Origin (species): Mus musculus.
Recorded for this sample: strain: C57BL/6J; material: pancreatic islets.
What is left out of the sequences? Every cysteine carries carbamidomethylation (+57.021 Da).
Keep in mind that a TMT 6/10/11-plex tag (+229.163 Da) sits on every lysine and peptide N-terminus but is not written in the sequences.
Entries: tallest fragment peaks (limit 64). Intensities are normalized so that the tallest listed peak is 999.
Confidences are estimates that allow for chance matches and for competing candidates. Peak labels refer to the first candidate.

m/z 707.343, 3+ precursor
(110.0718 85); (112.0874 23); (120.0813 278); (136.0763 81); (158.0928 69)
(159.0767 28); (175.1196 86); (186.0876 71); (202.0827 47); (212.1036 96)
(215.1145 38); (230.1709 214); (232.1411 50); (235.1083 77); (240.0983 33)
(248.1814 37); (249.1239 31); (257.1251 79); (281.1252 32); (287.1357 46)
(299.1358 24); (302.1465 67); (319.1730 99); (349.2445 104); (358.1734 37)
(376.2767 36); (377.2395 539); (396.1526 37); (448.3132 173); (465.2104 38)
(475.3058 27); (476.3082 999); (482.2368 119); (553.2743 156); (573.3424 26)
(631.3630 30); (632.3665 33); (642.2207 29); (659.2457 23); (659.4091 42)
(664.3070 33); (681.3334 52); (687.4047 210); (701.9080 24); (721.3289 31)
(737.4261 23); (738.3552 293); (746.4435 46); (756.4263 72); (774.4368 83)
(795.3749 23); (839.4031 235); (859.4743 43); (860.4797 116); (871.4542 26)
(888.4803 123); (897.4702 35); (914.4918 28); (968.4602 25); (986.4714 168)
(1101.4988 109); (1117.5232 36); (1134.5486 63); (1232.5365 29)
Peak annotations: 175.1196 (y1), 232.1411 (y2), 319.1730 (y3), 482.2368 (y4), 553.2743 (y5), 681.3334 (y6), 738.3552 (y7), 839.4031 (y8), 986.4714 (y9), 1101.4988 (y10), 1232.5365 (y11), 377.2395 (b1), 476.3082 (b2), 687.4047 (b4), 774.4368 (b5), 888.4803 (b6), 1134.5486 (b8), 158.0928 (y1-NH3), 215.1145 (y2-NH3), 302.1465 (y3-NH3), 465.2104 (y4-NH3), 664.3070 (y6-NH3), 721.3289 (y7-NH3), 968.4602 (y9-H2O), 756.4263 (b5-H2O), 871.4542 (b6-NH3), 1117.5232 (b8-NH3), 349.2445 (a1), 448.3132 (a2), 659.4091 (a4), 746.4435 (a5), 860.4797 (a6), 159.0767 (internal TG), 186.0876 (internal GQ), 202.0827 (internal NS), 212.1036 (internal PN), 235.1083 (internal AY), 249.1239 (internal FT), 257.1251 (internal GQA), 281.1252 (internal PNS-H2O), 287.1357 (internal TGQ), 299.1358 (internal PNS), 358.1734 (internal TGQA), 659.2457 (internal PNSNMN(+0.98)), 112.0874 (imm(R-NH3)), 120.0813 (imm(F)), 136.0763 (imm(Y)), 230.1709 (cleaved tag)
Possible sequences:
1. FVPNSNMN(+0.98)FTGQAYSGR	almost certain, 99%
Elemental formula: C90[13C]4H139N24[15N]O29S; Calculated mass: 2118.9996 Da; Intensity explained: 91%; Taxon: Mus musculus; Measured neutral mass: 2119.007 Da